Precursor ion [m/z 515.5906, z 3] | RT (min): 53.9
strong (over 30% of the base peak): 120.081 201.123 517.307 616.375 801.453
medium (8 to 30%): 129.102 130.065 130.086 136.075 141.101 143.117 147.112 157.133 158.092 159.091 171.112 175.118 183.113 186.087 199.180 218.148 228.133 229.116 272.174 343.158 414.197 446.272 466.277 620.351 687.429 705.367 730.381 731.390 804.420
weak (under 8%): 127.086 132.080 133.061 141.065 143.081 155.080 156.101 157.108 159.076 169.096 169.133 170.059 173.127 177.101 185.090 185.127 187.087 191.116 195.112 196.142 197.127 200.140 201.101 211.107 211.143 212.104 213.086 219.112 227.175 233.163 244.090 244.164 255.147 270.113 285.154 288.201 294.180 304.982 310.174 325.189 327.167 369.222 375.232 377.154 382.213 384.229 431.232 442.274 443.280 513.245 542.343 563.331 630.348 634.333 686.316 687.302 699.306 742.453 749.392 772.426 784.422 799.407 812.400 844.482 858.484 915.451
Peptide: FGGPPPGWEGPPPPR
Posterior probability: 0.99
PTMs: none | Molecular formula: C74H101N19O18 | Precursor mass error: -4.7 ppm | Intensity explained: 21% | Bond coverage: 7 of 14 | From protein: Probable RNA-binding protein 46 (Rbm46, P86049) | Residues: 45-59 | Species: Mus musculus | Order taken from the database: F1-W8
Marked peaks:
* 120.081 = imm F
* 175.118 = y1
* 159.091 = imm W
* 466.277 = y4
* 158.092 = y1-NH3
* 620.351 = y6
* 731.390 = y7-H2O
* 272.174 = y2
* 369.222 = y3
* 563.331 = y5
* 187.087 = b2-H2O
* 255.147 = y2-NH3
* 749.392 = y7
* 212.104 = internal GGP
* 157.108 = y1-H2O
* 177.101 = a2
Likely interfering peptide: DINAVAASLR, charge 2, m/z 515.29; its peaks: b2 229.116, y2 288.201, b3 343.158, y3 375.232, b4 414.197, y4 446.272, y5 517.307, y6 616.375, y8 801.453

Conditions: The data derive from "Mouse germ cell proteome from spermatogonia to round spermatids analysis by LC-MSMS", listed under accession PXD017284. organism=Mus musculus. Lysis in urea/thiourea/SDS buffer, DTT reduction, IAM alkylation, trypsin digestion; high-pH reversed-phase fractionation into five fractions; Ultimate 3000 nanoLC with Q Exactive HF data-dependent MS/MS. Recorded for this sample: material: male germ cells; fraction: fraction 3. Cleaved with trypsin. Spectra were recorded on Q Exactive HF using HCD fragmentation.